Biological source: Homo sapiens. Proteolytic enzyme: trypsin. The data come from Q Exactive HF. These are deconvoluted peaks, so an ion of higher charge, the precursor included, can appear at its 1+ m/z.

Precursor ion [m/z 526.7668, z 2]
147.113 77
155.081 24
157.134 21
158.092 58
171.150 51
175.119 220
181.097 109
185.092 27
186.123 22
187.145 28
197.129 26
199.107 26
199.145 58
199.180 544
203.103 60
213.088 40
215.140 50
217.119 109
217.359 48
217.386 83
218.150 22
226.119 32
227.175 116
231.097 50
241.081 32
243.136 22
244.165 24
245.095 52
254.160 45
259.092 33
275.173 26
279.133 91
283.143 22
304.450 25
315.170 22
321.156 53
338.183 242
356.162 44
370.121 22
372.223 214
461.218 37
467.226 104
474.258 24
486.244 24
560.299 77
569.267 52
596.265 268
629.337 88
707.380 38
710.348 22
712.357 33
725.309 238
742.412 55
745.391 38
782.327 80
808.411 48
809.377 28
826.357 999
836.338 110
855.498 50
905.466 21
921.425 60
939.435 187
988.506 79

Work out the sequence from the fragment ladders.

With a charge of 2+, the precursor at m/z 526.7668 amounts to 1051.519 Da as a neutral molecule.

The y series goes from the C-terminus, and its starting value is water plus a proton (19.018):
y1 175.119: +156.101 = R
y2 338.183: +163.064 = Y
y3 467.226: +129.043 = E
y4 596.265: +129.039 = E
y5 725.309: +129.044 = E
y6 826.357: +101.048 = T
y7 939.435: +113.078 = L/I
What remains between the final y ion and the whole peptide (MH+)? 113.09 = L/I

The peptide comes out as LLTEEEYR, calculated mass 1051.519 Da. These steps cannot tell L from I.

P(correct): 0.99
Peak labels: y1-NH3 at 158.09, y1 at 175.12, int LT-CO at 187.15, int LT-H2O at 197.13, a2 at 199.18, int TE-CO at 203.10, int TE-H2O at 213.09, int LT at 215.14, b2 at 227.18, int TE at 231.10, int EE-H2O at 241.08, int EE at 259.09, y2-NH3 at 321.16, y2 at 338.18, y7-H2O++ at 461.22, y3 at 467.23, y4 at 596.27, y5 at 725.31, y6 at 826.36, y7-H2O at 921.43, y7 at 939.44